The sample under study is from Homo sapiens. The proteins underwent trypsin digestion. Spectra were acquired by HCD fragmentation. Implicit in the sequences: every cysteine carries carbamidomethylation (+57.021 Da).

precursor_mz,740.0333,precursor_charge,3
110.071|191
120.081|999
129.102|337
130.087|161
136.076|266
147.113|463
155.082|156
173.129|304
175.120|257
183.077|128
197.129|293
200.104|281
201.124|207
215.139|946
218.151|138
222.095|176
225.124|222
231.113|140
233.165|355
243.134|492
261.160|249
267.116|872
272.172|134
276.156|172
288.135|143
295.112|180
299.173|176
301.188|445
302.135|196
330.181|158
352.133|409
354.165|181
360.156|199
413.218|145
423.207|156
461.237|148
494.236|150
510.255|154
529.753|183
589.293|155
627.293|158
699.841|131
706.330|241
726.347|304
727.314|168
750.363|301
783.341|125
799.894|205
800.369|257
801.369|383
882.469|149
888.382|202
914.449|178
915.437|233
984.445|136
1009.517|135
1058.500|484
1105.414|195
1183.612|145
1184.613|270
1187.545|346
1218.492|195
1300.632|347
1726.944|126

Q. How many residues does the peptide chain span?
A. 19 residues in total.

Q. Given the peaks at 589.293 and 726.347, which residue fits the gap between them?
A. Measured gap 137.054 versus residue mass 137.059: a match to histidine (H).

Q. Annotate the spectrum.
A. 147.113 y_1, 218.151 y_2, 461.237 y_4, 589.293 y_5, 726.347 y_6, 1058.500 y_9, 529.753 y_9++, 1187.545 y_10, 1300.632 y_11, 750.363 y_13++, 799.894 y_14++, 243.134 b_2, 129.102 y_1-H2O, 130.087 y_1-NH3, 201.124 y_2-NH3, 984.445 y_8-NH3, 706.330 y_12-NH3++, 915.437 y_16-NH3++, 225.124 b_2-H2O, 354.165 b_3-H2O, 215.139 a_2, 200.104 internal-AQ, 299.173 internal-VAQ, 110.071 immonium H, 120.081 immonium F

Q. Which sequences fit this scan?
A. ELEFTVAQLEGQFHQENAK
Confidence: 99%
Also possible: n/a